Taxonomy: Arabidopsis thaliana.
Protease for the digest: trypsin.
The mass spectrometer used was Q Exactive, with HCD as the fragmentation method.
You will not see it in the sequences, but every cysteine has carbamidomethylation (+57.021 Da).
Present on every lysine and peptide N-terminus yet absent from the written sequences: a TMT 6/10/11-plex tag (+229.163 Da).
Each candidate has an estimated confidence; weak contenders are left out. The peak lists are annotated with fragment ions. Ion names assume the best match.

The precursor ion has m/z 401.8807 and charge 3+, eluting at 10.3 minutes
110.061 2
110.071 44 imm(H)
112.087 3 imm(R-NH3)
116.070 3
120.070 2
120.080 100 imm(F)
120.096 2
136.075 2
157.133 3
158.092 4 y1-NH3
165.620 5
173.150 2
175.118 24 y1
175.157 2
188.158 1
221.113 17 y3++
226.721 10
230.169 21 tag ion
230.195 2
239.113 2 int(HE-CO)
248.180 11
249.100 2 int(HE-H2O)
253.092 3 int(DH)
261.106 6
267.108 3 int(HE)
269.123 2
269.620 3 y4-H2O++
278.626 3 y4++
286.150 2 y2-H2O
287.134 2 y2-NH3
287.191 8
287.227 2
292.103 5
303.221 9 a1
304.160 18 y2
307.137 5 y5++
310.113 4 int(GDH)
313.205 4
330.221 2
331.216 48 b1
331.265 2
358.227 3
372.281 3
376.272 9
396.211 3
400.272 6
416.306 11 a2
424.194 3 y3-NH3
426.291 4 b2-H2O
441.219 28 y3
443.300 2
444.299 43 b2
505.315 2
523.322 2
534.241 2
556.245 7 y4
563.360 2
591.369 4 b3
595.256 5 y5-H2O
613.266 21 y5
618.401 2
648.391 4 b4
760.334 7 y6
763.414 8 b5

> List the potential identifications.
TLFGDHER
Chance of being right: 99%